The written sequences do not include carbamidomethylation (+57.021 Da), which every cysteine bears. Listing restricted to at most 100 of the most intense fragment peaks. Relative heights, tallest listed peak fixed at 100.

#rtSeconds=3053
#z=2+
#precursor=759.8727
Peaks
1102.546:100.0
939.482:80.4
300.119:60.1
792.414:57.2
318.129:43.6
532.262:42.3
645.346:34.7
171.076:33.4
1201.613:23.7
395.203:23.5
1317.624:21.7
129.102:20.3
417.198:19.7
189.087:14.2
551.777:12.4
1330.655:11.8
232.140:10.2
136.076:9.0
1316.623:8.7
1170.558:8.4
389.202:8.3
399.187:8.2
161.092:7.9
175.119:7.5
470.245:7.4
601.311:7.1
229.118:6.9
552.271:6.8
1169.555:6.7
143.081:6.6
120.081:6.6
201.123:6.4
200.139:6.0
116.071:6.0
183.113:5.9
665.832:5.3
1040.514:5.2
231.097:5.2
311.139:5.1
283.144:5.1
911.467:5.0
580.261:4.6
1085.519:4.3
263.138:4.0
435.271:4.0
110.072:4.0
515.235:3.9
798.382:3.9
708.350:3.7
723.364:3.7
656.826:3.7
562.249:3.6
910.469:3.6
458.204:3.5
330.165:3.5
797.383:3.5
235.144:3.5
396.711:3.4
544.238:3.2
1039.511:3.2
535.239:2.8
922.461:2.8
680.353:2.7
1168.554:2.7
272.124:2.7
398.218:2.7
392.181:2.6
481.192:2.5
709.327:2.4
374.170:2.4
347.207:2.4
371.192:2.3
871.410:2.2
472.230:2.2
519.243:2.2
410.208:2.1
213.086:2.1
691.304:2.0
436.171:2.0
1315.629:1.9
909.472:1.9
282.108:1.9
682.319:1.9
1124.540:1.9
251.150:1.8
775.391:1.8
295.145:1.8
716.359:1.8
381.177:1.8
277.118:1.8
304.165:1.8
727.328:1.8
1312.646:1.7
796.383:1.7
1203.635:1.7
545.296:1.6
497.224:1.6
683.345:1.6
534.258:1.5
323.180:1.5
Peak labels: y1 +R = 175.119, y2 +G = 232.140, y3 +Y = 395.203, y4 +H = 532.262, y5 +L = 645.346, y6 +F = 792.414, y6^2+ = 396.711, y7 +F = 939.482, y7^2+ = 470.245, y8 +Y = 1102.546, y8^2+ = 551.777, y9 +V = 1201.613, y9^2+ = 601.311, y10 +E = 1330.655, y10^2+ = 665.832, y11^2+ +T = 716.359, b2 +ST = 189.087, b3 +E = 318.129, b4 +V = 417.198, b5 +Y = 580.261, b6 +F = 727.328, b9 +FLH = 1124.540, y4-NH3 = 515.235, y6-NH3 = 775.391, y7-NH3 = 922.461, y8-NH3 = 1085.519, y10-H2O = 1312.646, y10-H2O^2+ = 656.826, b2-H2O = 171.076, b3-H2O = 300.119, b4-H2O = 399.187, b5-H2O = 562.249, a2 = 161.092, a4 = 389.202, internal-EV-CO = 201.123, internal-TE-H2O = 213.086, internal-EV = 229.118, internal-TE = 231.097, internal-VY-CO = 235.144, internal-LH = 251.150, internal-VY = 263.138, internal-YF-CO = 283.144, internal-FF = 295.145, internal-YF = 311.139, internal-TEV = 330.165, internal-EVY-H2O = 374.170, internal-EVY = 392.181, internal-FLH = 398.218, internal-VYF = 410.208, internal-YFF = 458.204, H immonium = 110.072, F immonium = 120.081, Y immonium = 136.076
Call: STEVYFFLHYGR
Assignment confidence: secure
Close rivals: none
Chemical formula: C73H99N17O19; Precursor mass error: +0.4 ppm; Protein: Acid phosphatase type 7 (ACP7, Q6ZNF0); Protein's organism: Homo sapiens; Precursor neutral mass: 1517.731 Da

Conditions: Species sampled: Homo sapiens. Fragmented using HCD.